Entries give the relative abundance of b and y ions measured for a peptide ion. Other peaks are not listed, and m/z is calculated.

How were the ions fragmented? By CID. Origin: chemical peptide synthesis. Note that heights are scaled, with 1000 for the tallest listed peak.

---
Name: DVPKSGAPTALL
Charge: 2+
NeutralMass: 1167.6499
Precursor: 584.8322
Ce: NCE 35
mz_values: [215.103, 245.186, 312.155, 316.223, 328.174, 376.701, 417.271, 427.224, 429.258, 440.250, 462.743, 477.785, 514.324, 519.285, 585.361, 642.382, 655.341, 729.414, 752.394, 853.441, 857.509, 924.479, 954.562, 1037.563, 1053.630]
intensity_values: [38, 59, 10, 12, 12, 3, 8, 19, 14, 16, 154, 1000, 107, 337, 1, 9, 75, 32, 6, 56, 18, 180, 111, 32, 2]
ann: ["b2", "y2", "b3", "y3", "b7 2+", "b8 2+", "y4", "b9 2+", "y9 2+", "b4", "b10 2+", "y10 2+", "y5", "b11 2+", "y6", "y7", "b7", "y8", "b8", "b9", "y9", "b10", "y10", "b11", "y11"]

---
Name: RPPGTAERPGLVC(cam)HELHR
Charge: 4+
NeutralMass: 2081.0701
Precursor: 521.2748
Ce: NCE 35
mz_values: [175.119, 176.111, 185.440, 204.621, 213.135, 231.126, 254.161, 255.145, 284.470, 289.159, 312.178, 346.185, 351.214, 355.185, 355.187, 374.194, 378.212, 406.545, 408.235, 411.235, 425.262, 426.201, 433.236, 458.579, 475.735, 509.283, 510.265, 510.273, 525.272, 532.277, 553.279, 554.305, 566.815, 580.320, 590.974, 609.314, 610.313, 616.349, 636.660, 642.664, 687.365, 691.363, 696.364, 709.363, 764.894, 787.404, 829.415, 837.928, 851.394, 865.464, 866.439, 885.957, 914.965, 954.487, 962.517, 963.492, 1217.621]
intensity_values: [157, 14, 27, 2, 38, 14, 39, 7, 44, 21, 146, 208, 15, 55, 55, 16, 21, 102, 65, 48, 587, 174, 277, 139, 164, 635, 363, 363, 25, 71, 895, 687, 458, 82, 207, 426, 298, 946, 611, 877, 96, 312, 1000, 112, 316, 11, 291, 53, 86, 26, 34, 279, 139, 8, 4, 9, 3]
ann: ["y1", "b3 2+", "y4 3+", "b4 2+", "y3 2+", "y5 3+", "b2", "b5 2+", "y6 3+", "b8 3+", "y2", "y5 2+", "b3", "b7 2+", "y8 3+", "y9 3+", "b11 3+", "y10 3+", "b4", "b12 3+", "y3", "y6 2+", "b8 2+", "y11 3+", "y7 2+", "b5", "b14 3+", "b10 2+", "y13 3+", "y8 2+", "b15 3+", "y4", "b11 2+", "b6", "b16 3+", "y10 2+", "y16 3+", "b12 2+", "b17 3+", "y17 3+", "y11 2+", "y5", "b13 2+", "b7", "b14 2+", "y13 2+", "b15 2+", "y14 2+", "y6", "b8", "y15 2+", "b16 2+", "y16 2+", "b17 2+", "b9", "y17 2+", "y10"]

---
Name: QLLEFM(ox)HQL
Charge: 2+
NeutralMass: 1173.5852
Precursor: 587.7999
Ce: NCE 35
mz_values: [242.150, 260.160, 346.165, 355.234, 397.219, 410.687, 458.223, 467.229, 484.277, 522.253, 544.255, 631.345, 691.323, 778.380, 820.366, 915.439, 933.450, 1043.498, 1046.534]
intensity_values: [148, 73, 24, 122, 216, 46, 150, 592, 73, 1000, 336, 21, 933, 27, 365, 70, 346, 30, 15]
ann: ["b2", "y2", "y5 2+", "b3", "y3", "y6 2+", "b7 2+", "y7 2+", "b4", "b8 2+", "y4", "b5", "y5", "b6", "y6", "b7", "y7", "b8", "y8"]

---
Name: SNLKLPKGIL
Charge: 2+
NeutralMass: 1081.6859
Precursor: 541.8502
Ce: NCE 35
mz_values: [202.082, 245.186, 264.181, 302.207, 315.166, 327.203, 384.771, 391.250, 419.761, 430.302, 441.313, 443.261, 476.303, 498.334, 527.355, 556.345, 640.439, 653.398, 768.534, 781.493, 838.515, 881.618, 951.599, 995.661]
intensity_values: [672, 92, 4, 33, 349, 53, 85, 46, 149, 101, 328, 176, 806, 72, 1000, 644, 877, 68, 644, 172, 141, 209, 120, 7]
ann: ["b2", "y2", "y5 2+", "y3", "b3", "b6 2+", "y7 2+", "b7 2+", "b8 2+", "y4", "y8 2+", "b4", "b9 2+", "y9 2+", "y5", "b5", "y6", "b6", "y7", "b7", "b8", "y8", "b9", "y9"]

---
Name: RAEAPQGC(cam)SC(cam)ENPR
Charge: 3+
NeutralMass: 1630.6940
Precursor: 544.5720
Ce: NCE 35
mz_values: [175.119, 179.098, 214.616, 228.146, 263.143, 272.172, 327.172, 338.148, 355.683, 357.188, 381.664, 386.215, 428.225, 435.698, 461.679, 479.214, 490.190, 515.257, 525.278, 554.219, 559.229, 602.745, 623.751, 638.264, 653.337, 675.288, 680.772, 702.785, 710.358, 729.298, 738.304, 762.320, 870.389, 922.351, 957.421, 979.372, 1107.431, 1117.451, 1246.494, 1360.537]
intensity_values: [24, 1, 2, 8, 21, 525, 195, 76, 297, 83, 143, 281, 416, 433, 178, 207, 385, 257, 48, 1, 164, 220, 390, 45, 326, 280, 1000, 3, 173, 39, 1, 444, 128, 84, 44, 208, 5, 3, 1, 1]
ann: ["y1", "b3 2+", "b4 2+", "b2", "b5 2+", "y2", "b6 2+", "y5 2+", "b7 2+", "b3", "y6 2+", "y3", "b4", "b8 2+", "y7 2+", "b9 2+", "y8 2+", "y4", "b5", "y9 2+", "b10 2+", "y10 2+", "b11 2+", "y11 2+", "b6", "y5", "b12 2+", "y12 2+", "b7", "b13 2+", "y13 2+", "y6", "b8", "y7", "b9", "y8", "y9", "b10", "b11", "b12"]

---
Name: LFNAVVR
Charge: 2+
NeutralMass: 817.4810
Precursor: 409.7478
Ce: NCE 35
mz_values: [175.119, 261.160, 274.187, 279.672, 353.206, 373.256, 375.203, 444.293, 446.240, 545.308, 558.336, 644.377, 705.404]
intensity_values: [28, 297, 62, 8, 16, 122, 69, 144, 58, 25, 1000, 15, 67]
ann: ["y1", "b2", "y2", "y5 2+", "y6 2+", "y3", "b3", "y4", "b4", "b5", "y5", "b6", "y6"]

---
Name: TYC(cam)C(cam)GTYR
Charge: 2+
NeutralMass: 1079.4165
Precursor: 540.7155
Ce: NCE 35
mz_values: [175.119, 265.118, 328.645, 338.182, 408.660, 425.149, 439.230, 490.192, 496.251, 585.180, 642.201, 656.282, 743.249, 816.313, 906.312, 979.376]
intensity_values: [10, 177, 1, 39, 521, 43, 24, 95, 109, 27, 8, 256, 12, 1000, 11, 6]
ann: ["y1", "b2", "y5 2+", "y2", "y6 2+", "b3", "y3", "y7 2+", "y4", "b4", "b5", "y5", "b6", "y6", "b7", "y7"]

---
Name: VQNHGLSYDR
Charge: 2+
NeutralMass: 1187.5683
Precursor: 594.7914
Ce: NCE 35
mz_values: [175.119, 228.134, 290.146, 325.174, 327.166, 342.177, 368.690, 424.206, 450.222, 453.209, 479.236, 481.228, 507.736, 536.258, 540.241, 545.257, 649.342, 653.325, 710.347, 736.374, 847.406, 899.437, 961.449, 1014.464, 1089.507]
intensity_values: [120, 180, 39, 50, 11, 80, 28, 209, 12, 122, 248, 714, 25, 618, 427, 295, 212, 198, 1000, 30, 531, 49, 811, 382, 13]
ann: ["y1", "b2", "y2", "b6 2+", "y5 2+", "b3", "b7 2+", "y7 2+", "b8 2+", "y3", "b4", "y8 2+", "b9 2+", "b5", "y4", "y9 2+", "b6", "y5", "y6", "b7", "y7", "b8", "y8", "b9", "y9"]

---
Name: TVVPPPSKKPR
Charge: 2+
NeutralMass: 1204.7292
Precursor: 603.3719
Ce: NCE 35
mz_values: [175.119, 201.123, 272.172, 300.192, 356.727, 397.245, 400.267, 405.253, 453.780, 467.790, 494.297, 503.314, 516.316, 528.362, 552.848, 615.394, 712.446, 806.477, 809.499, 906.552, 934.572, 1005.620, 1031.625]
intensity_values: [6, 53, 6, 27, 16, 5, 11, 77, 1000, 9, 13, 225, 6, 20, 2, 2, 24, 7, 61, 206, 8, 27, 11]
ann: ["y1", "b2", "y2", "b3", "y6 2+", "b4", "y3", "y7 2+", "y8 2+", "b9 2+", "b5", "y9 2+", "b10 2+", "y4", "y10 2+", "y5", "y6", "b8", "y7", "y8", "b9", "y9", "b10"]

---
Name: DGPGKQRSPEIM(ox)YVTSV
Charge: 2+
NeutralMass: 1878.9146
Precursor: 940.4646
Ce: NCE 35
mz_values: [270.108, 306.166, 327.130, 405.234, 413.712, 455.225, 462.238, 526.760, 568.298, 583.283, 583.302, 656.819, 713.356, 715.333, 738.351, 739.385, 777.403, 787.885, 805.914, 826.417, 828.417, 838.409, 854.440, 881.925, 882.951, 923.469, 957.460, 1052.512, 1054.513, 1141.545, 1165.596, 1297.646, 1312.631, 1425.704, 1475.695, 1553.799, 1574.763, 1610.821, 1675.811, 1762.843]
intensity_values: [1, 5, 3, 3, 1, 11, 1, 4, 14, 24, 24, 26, 5, 24, 69, 44, 11, 165, 17, 42, 16, 132, 43, 103, 1000, 18, 2, 55, 25, 11, 98, 24, 39, 29, 10, 1, 11, 3, 1, 1]
ann: ["b3", "y3", "b4", "y4", "b8 2+", "b5", "b9 2+", "b10 2+", "y5", "b6", "b11 2+", "b12 2+", "y12 2+", "y6", "b13 2+", "b7", "y13 2+", "b14 2+", "y14 2+", "b8", "y7", "b15 2+", "y15 2+", "b16 2+", "y16 2+", "b9", "y8", "b10", "y9", "y10", "b11", "y11", "b12", "y12", "b13", "y13", "b14", "y14", "b15", "b16"]

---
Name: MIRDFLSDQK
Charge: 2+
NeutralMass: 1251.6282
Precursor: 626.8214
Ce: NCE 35
mz_values: [245.132, 275.171, 332.168, 369.195, 388.710, 390.198, 401.233, 477.230, 489.739, 504.759, 516.260, 553.769, 561.301, 590.314, 663.328, 737.383, 776.412, 852.410, 863.444, 978.471, 1008.511, 1106.530, 1121.595]
intensity_values: [6, 154, 2, 1, 4, 16, 22, 54, 21, 18, 90, 10, 8, 33, 37, 66, 156, 35, 72, 1000, 13, 138, 1]
ann: ["b2", "y2", "b5 2+", "y6 2+", "b6 2+", "y3", "b3", "y4", "b8 2+", "y8 2+", "b4", "b9 2+", "y9 2+", "y5", "b5", "y6", "b6", "y7", "b7", "b8", "y8", "b9", "y9"]

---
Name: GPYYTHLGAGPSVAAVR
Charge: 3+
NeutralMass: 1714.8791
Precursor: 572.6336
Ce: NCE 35
mz_values: [173.116, 175.119, 258.169, 274.187, 301.685, 318.145, 345.224, 350.211, 360.161, 378.722, 414.240, 416.262, 416.703, 442.751, 445.214, 480.732, 481.208, 499.293, 509.243, 515.330, 557.769, 567.823, 582.256, 602.362, 618.346, 650.820, 686.338, 699.878, 719.315, 721.857, 756.436, 771.391, 827.473, 829.936, 832.399, 884.495, 889.420, 960.457, 997.579, 1017.479, 1114.532, 1134.638, 1201.564, 1235.686, 1300.632, 1371.669, 1442.706]
intensity_values: [2, 20, 17, 31, 5, 118, 167, 344, 8, 127, 33, 1000, 1000, 44, 34, 103, 161, 139, 134, 670, 105, 1, 23, 295, 322, 291, 70, 815, 102, 25, 189, 29, 53, 6, 63, 169, 54, 214, 34, 237, 1, 1, 19, 1, 2, 1, 1]
ann: ["y3 2+", "y1", "y5 2+", "y2", "y6 2+", "b3", "y3", "y7 2+", "b6 2+", "y8 2+", "y9 2+", "y4", "b7 2+", "y10 2+", "b8 2+", "b9 2+", "b4", "y11 2+", "b10 2+", "y5", "b11 2+", "y12 2+", "b5", "y6", "y13 2+", "b13 2+", "b14 2+", "y14 2+", "b6", "b15 2+", "y8", "b16 2+", "y9", "y16 2+", "b7", "y10", "b8", "b9", "y11", "b10", "b11", "y12", "b12", "y13", "b13", "b14", "b15"]

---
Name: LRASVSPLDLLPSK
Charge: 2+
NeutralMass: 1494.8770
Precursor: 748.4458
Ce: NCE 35
mz_values: [234.145, 270.192, 331.198, 341.230, 356.211, 393.242, 428.262, 441.768, 444.282, 470.267, 485.284, 527.330, 534.819, 557.366, 578.335, 583.351, 613.853, 614.362, 631.877, 672.393, 675.393, 691.904, 711.415, 785.477, 824.499, 882.529, 939.526, 969.562, 1052.610, 1068.630, 1155.662, 1165.694, 1226.699, 1262.747, 1349.779]
intensity_values: [29, 13, 476, 6, 5, 6, 6, 1, 52, 35, 3, 64, 4, 193, 4, 14, 6, 76, 19, 20, 9, 12, 11, 2, 32, 46, 514, 39, 174, 6, 10, 1000, 32, 1, 18]
ann: ["y2", "b2", "y3", "b3", "b7 2+", "y7 2+", "b4", "y8 2+", "y4", "b9 2+", "y9 2+", "b5", "y10 2+", "y5", "y11 2+", "b11 2+", "y12 2+", "b6", "b12 2+", "y6", "b13 2+", "y13 2+", "b7", "y7", "b8", "y8", "b9", "y9", "b10", "y10", "y11", "b11", "y12", "b12", "b13"]

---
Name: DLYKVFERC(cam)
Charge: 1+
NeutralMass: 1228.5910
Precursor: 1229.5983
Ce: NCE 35
mz_values: [392.182, 464.192, 520.277, 611.261, 619.345, 710.329, 766.413, 838.424, 895.456, 1001.487, 1051.557, 1114.571]
intensity_values: [11, 6, 16, 19, 69, 21, 31, 24, 36, 36, 303, 1000]
ann: ["b3", "y3", "b4", "y4", "b5", "y5", "b6", "y6", "b7", "y7", "b8", "y8"]